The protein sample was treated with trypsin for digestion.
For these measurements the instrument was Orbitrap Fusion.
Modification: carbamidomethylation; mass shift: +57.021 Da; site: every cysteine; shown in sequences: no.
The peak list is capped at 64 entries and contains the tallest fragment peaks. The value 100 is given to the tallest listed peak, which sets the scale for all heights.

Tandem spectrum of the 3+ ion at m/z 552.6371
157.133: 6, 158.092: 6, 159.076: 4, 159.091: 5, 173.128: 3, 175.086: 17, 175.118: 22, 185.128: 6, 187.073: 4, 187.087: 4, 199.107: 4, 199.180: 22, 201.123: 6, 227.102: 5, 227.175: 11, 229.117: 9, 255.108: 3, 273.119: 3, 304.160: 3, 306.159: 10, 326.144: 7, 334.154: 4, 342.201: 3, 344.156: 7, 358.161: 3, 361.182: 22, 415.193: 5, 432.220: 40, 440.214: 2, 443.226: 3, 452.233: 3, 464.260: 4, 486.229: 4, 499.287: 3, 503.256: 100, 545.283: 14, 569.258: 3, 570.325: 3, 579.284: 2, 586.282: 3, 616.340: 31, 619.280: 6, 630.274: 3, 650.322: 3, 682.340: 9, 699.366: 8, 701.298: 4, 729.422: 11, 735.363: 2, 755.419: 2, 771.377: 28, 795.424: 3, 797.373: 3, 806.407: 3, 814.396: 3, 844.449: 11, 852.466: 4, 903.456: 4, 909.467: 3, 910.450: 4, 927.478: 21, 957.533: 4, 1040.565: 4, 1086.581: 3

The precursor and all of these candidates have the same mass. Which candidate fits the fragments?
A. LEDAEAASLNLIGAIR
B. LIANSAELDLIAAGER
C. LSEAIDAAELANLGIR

B (LIANSAELDLIAAGER).

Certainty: near certain, 99%
Annotated peaks:
175.118: y1
304.160: y2
361.182: y3
432.220: y4
503.256: y5
616.340: y6
729.422: y7
844.449: y8
957.533: y9
1086.581: y10
227.175: b2
499.287: b5
570.325: b6
699.366: b7
927.478: b9
1040.565: b10
158.092: y1-NH3
344.156: y3-NH3
415.193: y4-NH3
486.229: y5-NH3
682.340: b7-NH3
795.424: b8-NH3
909.467: b9-H2O
910.450: b9-NH3
199.180: a2
157.133: internal IA-CO
159.076: internal SA
185.128: internal IA
187.073: internal GE
201.123: internal LD-CO
229.117: internal LD
255.108: internal ANS-H2O
273.119: internal ANS
342.201: internal LDL
358.161: internal ELD